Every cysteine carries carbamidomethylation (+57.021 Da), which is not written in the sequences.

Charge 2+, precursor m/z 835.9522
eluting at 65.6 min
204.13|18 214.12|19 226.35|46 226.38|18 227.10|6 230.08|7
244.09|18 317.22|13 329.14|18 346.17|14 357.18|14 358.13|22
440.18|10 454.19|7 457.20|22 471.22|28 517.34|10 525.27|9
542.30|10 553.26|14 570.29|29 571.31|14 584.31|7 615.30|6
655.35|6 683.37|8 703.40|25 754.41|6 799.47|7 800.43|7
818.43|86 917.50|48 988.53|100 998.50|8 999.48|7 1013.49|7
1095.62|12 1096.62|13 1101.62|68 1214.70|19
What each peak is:
204.13 y2
214.12 b2
230.08 int(ND)
244.09 int(DQ)
317.22 y3
329.14 b3
357.18 int(DQL)
358.13 int(NDQ)
440.18 b4-NH3
457.20 b4
471.22 int(NDQL)
517.34 y5
542.30 a5
553.26 b5-NH3
570.29 b5
683.37 b6
703.40 y7
754.41 b7
818.43 y8
917.50 y9
988.53 y10
1101.62 y11
1214.70 y12
Leading candidate: VNDQLIAVN[+0.9840]GESLLGK, 0.99
Molecular formula: C72H123N19O26; Error: +0.7 ppm; Cleavages seen: 11 of 15; Organism: Homo sapiens

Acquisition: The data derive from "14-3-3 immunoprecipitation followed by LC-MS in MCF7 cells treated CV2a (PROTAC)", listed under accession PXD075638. Derived from Homo sapiens. Experimental condition: strain: MCF7; material: cells; extract: pan-14-3-3 immunoprecipitation. Protein cleavage by trypsin. Instrument: Orbitrap Exploris 480 (fragmentation by HCD).